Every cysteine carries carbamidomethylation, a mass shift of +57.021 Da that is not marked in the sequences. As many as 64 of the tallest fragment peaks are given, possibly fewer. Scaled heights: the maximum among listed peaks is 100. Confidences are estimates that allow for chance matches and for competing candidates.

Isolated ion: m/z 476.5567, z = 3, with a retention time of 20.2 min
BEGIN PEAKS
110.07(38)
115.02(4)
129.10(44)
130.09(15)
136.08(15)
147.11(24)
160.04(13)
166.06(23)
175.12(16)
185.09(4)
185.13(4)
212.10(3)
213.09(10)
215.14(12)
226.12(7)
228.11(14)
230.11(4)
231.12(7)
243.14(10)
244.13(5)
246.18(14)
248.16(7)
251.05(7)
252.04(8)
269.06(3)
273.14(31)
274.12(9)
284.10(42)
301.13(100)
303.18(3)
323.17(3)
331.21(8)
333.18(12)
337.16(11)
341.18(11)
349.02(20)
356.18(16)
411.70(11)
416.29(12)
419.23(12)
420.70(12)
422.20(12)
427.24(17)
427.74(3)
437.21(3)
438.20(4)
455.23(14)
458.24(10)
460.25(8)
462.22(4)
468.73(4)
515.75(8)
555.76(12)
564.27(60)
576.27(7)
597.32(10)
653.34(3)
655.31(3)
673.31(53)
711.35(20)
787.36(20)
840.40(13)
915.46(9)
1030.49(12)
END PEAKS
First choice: YHPDKNPNEGEK
Reliability: 99%
Theoretical neutral mass: 1426.6477 Da
Explained intensity: 59%
Bonds covered: 10 of 11
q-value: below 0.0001
Protein's organism: Mus musculus
Measured neutral mass: 1426.648 Da
Fragment assignments:
BEGIN PEAKS
110.07(38) imm H
115.02(4) unassigned
129.10(44) y1-H2O
130.09(15) y1-NH3
136.08(15) imm Y
147.11(24) y1
160.04(13) unassigned
166.06(23) unassigned
175.12(16) unassigned
185.09(4) int(PD-CO)
185.13(4) unassigned
212.10(3) int(NP)
213.09(10) int(PD)
215.14(12) unassigned
226.12(7) unassigned
228.11(14) unassigned
230.11(4) unassigned
231.12(7) unassigned
243.14(10) unassigned
244.13(5) int(DK)
246.18(14) unassigned
248.16(7) unassigned
251.05(7) unassigned
252.04(8) unassigned
269.06(3) unassigned
273.14(31) a2
274.12(9) unassigned
284.10(42) unassigned
301.13(100) b2
303.18(3) unassigned
323.17(3) unassigned
331.21(8) unassigned
333.18(12) y3
337.16(11) y6^2
341.18(11) int(PDK)
349.02(20) unassigned
356.18(16) unassigned
411.70(11) unassigned
416.29(12) unassigned
419.23(12) unassigned
420.70(12) unassigned
422.20(12) y11^3
427.24(17) unassigned
427.74(3) unassigned
437.21(3) unassigned
438.20(4) unassigned
455.23(14) int(PDKN)
458.24(10) y8^2
460.25(8) unassigned
462.22(4) y4
468.73(4) unassigned
515.75(8) y9^2
555.76(12) y10-NH3^2
564.27(60) y10^2
576.27(7) y5
597.32(10) unassigned
653.34(3) unassigned
655.31(3) y6-H2O
673.31(53) y6
711.35(20) unassigned
787.36(20) y7
840.40(13) unassigned
915.46(9) y8
1030.49(12) y9
END PEAKS

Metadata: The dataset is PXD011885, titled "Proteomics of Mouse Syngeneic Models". Sample species: Mus musculus. Conditions of this sample: strain: CT26; tumor type: colorectal cancer; extract: membrane-enriched fraction. Protein cleavage by trypsin. Run on Q Exactive, fragmented with HCD.